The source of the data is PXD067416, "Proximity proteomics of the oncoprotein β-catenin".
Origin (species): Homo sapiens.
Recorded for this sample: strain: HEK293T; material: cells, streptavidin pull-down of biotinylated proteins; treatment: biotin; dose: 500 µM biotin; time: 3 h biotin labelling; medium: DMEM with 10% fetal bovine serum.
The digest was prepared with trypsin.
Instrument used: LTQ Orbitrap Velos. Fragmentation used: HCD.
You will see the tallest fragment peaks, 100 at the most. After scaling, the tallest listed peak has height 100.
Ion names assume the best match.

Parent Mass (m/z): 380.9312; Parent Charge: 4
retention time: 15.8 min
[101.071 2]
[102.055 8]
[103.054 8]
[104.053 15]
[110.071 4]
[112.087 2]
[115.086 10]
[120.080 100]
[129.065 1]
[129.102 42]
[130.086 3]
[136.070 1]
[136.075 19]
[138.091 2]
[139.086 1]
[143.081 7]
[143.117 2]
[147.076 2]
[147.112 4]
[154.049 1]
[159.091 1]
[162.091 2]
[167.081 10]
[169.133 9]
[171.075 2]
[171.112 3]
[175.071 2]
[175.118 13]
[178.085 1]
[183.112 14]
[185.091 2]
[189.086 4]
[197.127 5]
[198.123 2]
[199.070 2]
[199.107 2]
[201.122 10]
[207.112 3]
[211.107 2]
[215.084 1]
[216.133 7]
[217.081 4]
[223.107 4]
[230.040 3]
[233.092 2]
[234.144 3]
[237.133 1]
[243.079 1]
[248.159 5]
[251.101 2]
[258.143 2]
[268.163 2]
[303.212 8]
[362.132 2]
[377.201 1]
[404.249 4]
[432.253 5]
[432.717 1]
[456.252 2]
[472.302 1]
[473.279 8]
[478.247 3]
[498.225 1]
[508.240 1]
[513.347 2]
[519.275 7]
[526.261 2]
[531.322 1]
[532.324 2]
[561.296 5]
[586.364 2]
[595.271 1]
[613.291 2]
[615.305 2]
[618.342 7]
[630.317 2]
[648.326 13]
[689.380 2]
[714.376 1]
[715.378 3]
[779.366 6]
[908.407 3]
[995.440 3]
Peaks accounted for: 175.12 is y1 +R; 303.21 is y2 +K; 432.25 is y3 +E; 561.30 is y4 +E; 648.33 is y5 +S; 779.37 is y6 +M; 908.41 is y7 +E; 995.44 is y8 +S; 498.23 is y8++; 526.26 is b4; 613.29 is b5 +S; 630.32 is y5-H2O; 207.11 is a2; 189.09 is int. SE-CO; 198.12 is int. SK-H2O; 199.07 is int. SE-H2O; 216.13 is int. SK; 217.08 is int. SE; 223.11 is int. YS-CO; 233.09 is int. YS-H2O; 251.10 is int. YS; 258.14 is int. EK; 508.24 is int. KYSE; 102.06 is imm E; 104.05 is imm M; 112.09 is imm R-NH3; 120.08 is imm F; 136.08 is imm Y
Candidate sequences:
* FSKYSEMSEEKR [secure]
Calculated mass: 1519.6977 Da
Precursor mass error: -1.3 ppm
Bond coverage: 8 of 11
Source protein: U2 snRNP-associated SURP motif-containing protein (U2SURP, O15042)
Location: 830-841
Order not fixed by the main ion series: F1-Y4